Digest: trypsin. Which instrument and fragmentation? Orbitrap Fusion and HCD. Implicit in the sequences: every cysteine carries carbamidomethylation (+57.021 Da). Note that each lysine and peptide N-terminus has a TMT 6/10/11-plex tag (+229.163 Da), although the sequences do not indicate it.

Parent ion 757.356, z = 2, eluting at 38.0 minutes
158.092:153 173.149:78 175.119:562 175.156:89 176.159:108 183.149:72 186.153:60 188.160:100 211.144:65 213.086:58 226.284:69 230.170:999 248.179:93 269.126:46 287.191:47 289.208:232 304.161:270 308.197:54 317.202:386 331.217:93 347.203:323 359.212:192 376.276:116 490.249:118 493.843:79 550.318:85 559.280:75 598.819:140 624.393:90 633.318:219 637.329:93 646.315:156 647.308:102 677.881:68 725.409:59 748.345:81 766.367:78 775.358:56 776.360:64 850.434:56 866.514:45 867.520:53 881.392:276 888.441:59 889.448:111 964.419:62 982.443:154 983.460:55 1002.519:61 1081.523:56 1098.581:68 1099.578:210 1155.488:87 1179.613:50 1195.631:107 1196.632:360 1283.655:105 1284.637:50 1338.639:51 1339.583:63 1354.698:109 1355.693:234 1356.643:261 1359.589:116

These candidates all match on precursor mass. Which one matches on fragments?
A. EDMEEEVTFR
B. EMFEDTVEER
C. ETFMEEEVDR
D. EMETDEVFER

Option B. Match counts for b and y ions: 4 for A, 13 for B, 5 for C and 7 for D.

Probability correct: 0.99
Ion assignments: 230.170: intact tag; 175.119: y1; 881.392: b5; 304.161: y2; 633.318: y5; 359.212: b1; 982.443: b6; 158.092: y1-NH3; 490.249: b2; 331.217: a1; 637.329: b3; 1155.488: y9; 748.345: y6; 766.367: b4; 1339.583: b9; 964.419: b6-H2O; 1081.523: b7